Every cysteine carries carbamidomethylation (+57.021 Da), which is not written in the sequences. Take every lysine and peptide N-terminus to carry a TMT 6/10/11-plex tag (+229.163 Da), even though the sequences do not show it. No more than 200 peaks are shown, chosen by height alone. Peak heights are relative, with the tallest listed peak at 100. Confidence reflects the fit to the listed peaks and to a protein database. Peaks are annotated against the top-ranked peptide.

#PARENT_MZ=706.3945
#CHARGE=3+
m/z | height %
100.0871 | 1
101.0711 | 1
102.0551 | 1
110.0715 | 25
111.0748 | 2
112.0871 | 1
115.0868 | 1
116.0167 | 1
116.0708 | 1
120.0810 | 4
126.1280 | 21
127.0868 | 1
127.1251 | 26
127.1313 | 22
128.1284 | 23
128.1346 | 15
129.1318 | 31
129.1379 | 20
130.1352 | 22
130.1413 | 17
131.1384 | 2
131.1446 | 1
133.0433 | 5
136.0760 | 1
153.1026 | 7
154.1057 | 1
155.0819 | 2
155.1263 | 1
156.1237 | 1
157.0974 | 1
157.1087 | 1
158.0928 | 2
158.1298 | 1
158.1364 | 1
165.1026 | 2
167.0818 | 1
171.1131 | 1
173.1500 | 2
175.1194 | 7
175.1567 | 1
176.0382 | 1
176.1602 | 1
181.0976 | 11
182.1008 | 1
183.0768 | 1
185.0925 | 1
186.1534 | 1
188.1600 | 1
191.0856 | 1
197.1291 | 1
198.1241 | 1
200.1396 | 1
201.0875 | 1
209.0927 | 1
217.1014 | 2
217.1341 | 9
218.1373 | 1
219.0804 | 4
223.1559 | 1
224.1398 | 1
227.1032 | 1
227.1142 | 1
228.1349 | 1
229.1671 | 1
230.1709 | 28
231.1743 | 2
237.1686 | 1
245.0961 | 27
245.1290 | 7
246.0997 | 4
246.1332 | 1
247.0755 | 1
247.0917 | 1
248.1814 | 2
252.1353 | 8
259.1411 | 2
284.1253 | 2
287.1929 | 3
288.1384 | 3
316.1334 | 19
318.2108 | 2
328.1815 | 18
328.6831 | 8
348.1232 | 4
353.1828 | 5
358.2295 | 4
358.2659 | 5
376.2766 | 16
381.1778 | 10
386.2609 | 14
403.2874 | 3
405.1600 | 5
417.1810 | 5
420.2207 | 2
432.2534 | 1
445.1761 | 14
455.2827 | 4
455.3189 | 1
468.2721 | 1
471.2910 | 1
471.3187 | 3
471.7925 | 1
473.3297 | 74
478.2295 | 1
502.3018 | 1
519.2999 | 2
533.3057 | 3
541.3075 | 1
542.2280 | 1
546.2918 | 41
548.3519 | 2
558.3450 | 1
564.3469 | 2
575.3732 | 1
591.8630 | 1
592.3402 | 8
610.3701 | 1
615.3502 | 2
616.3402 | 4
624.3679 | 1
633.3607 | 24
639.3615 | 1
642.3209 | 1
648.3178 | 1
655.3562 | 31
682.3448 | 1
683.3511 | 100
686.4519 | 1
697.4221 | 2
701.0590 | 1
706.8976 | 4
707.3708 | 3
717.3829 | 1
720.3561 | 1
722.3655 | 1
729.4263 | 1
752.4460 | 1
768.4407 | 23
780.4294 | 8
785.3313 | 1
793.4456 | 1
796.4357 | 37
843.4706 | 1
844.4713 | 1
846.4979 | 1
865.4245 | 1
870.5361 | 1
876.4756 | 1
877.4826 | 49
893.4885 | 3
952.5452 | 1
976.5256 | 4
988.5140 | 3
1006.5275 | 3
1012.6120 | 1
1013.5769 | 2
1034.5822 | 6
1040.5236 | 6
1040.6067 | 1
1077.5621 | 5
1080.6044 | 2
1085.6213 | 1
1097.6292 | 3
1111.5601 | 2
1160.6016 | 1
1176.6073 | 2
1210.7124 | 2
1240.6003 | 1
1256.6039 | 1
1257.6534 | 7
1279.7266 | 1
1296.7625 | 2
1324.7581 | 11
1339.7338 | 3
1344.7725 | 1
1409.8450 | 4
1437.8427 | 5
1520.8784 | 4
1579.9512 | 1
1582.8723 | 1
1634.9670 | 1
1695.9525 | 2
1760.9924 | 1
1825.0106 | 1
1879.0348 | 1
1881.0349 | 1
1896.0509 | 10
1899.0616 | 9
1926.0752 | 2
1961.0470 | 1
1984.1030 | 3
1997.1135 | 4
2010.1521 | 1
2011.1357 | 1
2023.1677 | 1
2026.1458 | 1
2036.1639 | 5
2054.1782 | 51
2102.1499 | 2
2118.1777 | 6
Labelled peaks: 175.1194: y1, 420.2207: y4, 533.3057: y5, 780.4294: y15^2, 358.2295: b1, 471.3187: b2, 558.3450: b3, 1040.6067: b8, 1097.6292: b9, 1210.7124: b10, 1324.7581: b11, 1437.8427: b12, 157.1087: y1-H2O, 158.0928: y1-NH3, 259.1411: y2-NH3, 616.3402: y6-CH4SO, 729.4263: y7-CH4SO, 843.4706: y8-CH4SO, 1013.5769: y10-CH4SO, 1339.7338: y14-CH4SO, 1582.8723: y16-CH4SO, 1695.9525: y17-CH4SO, 697.4221: b4-NH3, 952.5452: b7-NH3, 1080.6044: b9-NH3, 1520.8784: b13-CH4SO, 1012.6120: a8, 1296.7625: a11, 1409.8450: a12, 101.0711: imm Q, 112.0871: imm R-NH3, 230.1709: cleaved tag, 126.1280: tag reporter, 127.1251: tag reporter, 127.1313: tag reporter, 128.1284: tag reporter, 128.1346: tag reporter, 129.1318: tag reporter, 129.1379: tag reporter, 130.1352: tag reporter, 130.1413: tag reporter, 131.1384: tag reporter, 131.1446: tag reporter, 231.1743: cleaved tag M+1, 844.4713: y8-CH4SO M+1
Plausible peptides:
#1 QISRPSAAGINLM[+15.9949]IGSTR (90%)
Elemental formula: C86[13C]4H158N27[15N]O28S; Error: -0.4 ppm

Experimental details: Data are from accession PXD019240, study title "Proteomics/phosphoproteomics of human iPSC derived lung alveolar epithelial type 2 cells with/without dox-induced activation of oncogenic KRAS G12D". Sampled organism(s): Homo sapiens. Sample conditions: strain: iPSC line with NKX2-1 GFP and SFTPC tdTomato reporters; material: iPSC-derived alveolar epithelial type 2 cells; genotype: doxycycline-inducible KRAS G12D in AAVS1; extract: whole proteome; tmt mix: doxycycline vs vehicle. Enzymatic digestion was performed using trypsin. Acquisition was done on Q Exactive HF-X. These are deconvoluted peaks, so an ion of higher charge, the precursor included, can appear at its 1+ m/z.